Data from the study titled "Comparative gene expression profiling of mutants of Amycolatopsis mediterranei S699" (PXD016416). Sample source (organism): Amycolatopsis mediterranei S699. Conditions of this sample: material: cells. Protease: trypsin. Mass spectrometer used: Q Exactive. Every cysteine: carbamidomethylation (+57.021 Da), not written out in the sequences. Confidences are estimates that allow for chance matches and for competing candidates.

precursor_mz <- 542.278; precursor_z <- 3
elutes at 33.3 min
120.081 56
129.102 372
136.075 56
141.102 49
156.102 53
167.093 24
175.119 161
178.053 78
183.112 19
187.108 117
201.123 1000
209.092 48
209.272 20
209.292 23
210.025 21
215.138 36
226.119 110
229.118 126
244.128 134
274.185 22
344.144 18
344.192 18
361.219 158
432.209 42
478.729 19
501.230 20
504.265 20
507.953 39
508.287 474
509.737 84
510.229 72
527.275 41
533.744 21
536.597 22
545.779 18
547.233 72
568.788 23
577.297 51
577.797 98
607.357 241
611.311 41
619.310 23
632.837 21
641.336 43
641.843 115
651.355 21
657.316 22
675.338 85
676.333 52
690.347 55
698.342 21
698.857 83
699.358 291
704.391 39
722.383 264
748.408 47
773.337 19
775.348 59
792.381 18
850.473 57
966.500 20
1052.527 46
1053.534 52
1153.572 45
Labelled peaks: 175.119: y1 +R, 274.185: y2 +V, 361.219: y3 +S, 508.287: y4 +F, 607.357: y5 +V, 722.383: y6 +D, 850.473: y7 +K, 1052.527: y9 +SD, 1153.572: y10 +T, 577.297: y10++, 641.336: y11++ +K, 698.857: y12++ +D, 229.118: b2 +DI, 344.144: b3 +D, 775.348: b7, 509.737: b9++ +KD, 344.192: y3-NH3, 568.788: y10-NH3++, 632.837: y11-NH3++, 690.347: y12-NH3++, 501.230: b9-NH3++, 201.123: a2, 536.597: precursor-NH3+++, 187.108: internal-SV, 244.128: internal-DK, 432.209: internal-DKTS, 120.081: F immonium, 1053.534: y9 iso1
Best match: DIDKTSDKDVFSVR (99%)
Elemental formula: C69H113N19O26
Intensity explained: 62%
Bonds covered: 11 of 13
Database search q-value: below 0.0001
Organism: Amycolatopsis mediterranei
Measured neutral mass: 1623.812 Da
Residues the ladder does not order: D1-I2, S6-D7